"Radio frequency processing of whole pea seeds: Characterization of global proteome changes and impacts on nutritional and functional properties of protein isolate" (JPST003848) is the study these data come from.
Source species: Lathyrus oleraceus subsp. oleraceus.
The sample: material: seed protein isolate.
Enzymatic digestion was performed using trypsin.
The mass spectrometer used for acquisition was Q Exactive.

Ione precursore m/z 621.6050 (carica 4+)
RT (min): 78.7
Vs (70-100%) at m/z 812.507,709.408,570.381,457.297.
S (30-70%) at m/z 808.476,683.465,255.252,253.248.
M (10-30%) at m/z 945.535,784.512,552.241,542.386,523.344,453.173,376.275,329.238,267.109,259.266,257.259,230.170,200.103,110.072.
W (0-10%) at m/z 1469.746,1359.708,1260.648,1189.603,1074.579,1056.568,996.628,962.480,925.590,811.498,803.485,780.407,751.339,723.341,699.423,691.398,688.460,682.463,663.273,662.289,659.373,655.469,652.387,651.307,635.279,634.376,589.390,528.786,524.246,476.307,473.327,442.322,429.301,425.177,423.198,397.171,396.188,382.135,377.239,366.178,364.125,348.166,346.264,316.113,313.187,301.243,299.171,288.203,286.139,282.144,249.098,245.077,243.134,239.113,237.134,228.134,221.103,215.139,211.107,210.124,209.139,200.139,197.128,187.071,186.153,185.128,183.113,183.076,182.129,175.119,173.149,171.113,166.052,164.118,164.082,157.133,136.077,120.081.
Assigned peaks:
m/z 110.072: immonium H
m/z 120.081: immonium F
m/z 157.133: int(IA-CO)
m/z 171.113: int(VA)
m/z 185.128: int(IA)
m/z 187.071: int(AD)
m/z 200.103: int(AQ)
m/z 200.139: int(QV-CO)
m/z 209.139: int(HV-CO)
m/z 215.139: int(LE-CO)
m/z 228.134: int(QV)
m/z 230.170: whole tag
m/z 237.134: int(HV)
m/z 239.113: int(EH-CO)
m/z 243.134: int(LE)
m/z 245.077: int(DE)
m/z 249.098: int(EH-H2O)
m/z 267.109: int(EH)
m/z 286.139: int(VAD)
m/z 299.171: int(AQV)
m/z 301.243: a1
m/z 313.187: int(IAQ)
m/z 316.113: int(ADE)
m/z 329.238: b1
m/z 348.166: int(EHV-H2O)
m/z 364.125: int(DEH-H2O)
m/z 366.178: int(EHV)
m/z 376.275: y1
m/z 382.135: int(DEH)
m/z 423.198: int(EHVG)
m/z 429.301: a2
m/z 453.173: int(ADEH)
m/z 457.297: b2
m/z 523.344: y2
m/z 528.786: y7-H2O^2
m/z 542.386: a3
m/z 570.381: b3
m/z 634.376: y3-H2O
m/z 652.387: y3
m/z 655.469: a4
m/z 683.465: b4
m/z 691.398: y4-H2O
m/z 709.408: y4
m/z 784.512: a5
m/z 808.476: y5
m/z 812.507: b5
m/z 925.590: b6
m/z 945.535: y6
m/z 996.628: b7
m/z 1056.568: y7-H2O
m/z 1074.579: y7
m/z 1189.603: y8
m/z 1260.648: y9
m/z 1359.708: y10
m/z 1469.746: y11-H2O
Proposed peptides: {"[+229.1629]-VQLLEIAQVADEHVGEFK[+229.1629]": "99%"}
Modifications: a TMT 6/10/11-plex tag on the N-terminus and a TMT 6/10/11-plex tag on K18; Calculated mass: 2482.3837 Da; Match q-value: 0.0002; Protein: UTP--glucose-1-phosphate uridylyltransferase (KIW84_021447, A0A9D4Y9Y0); Residues: 269-286; Order taken from the database: none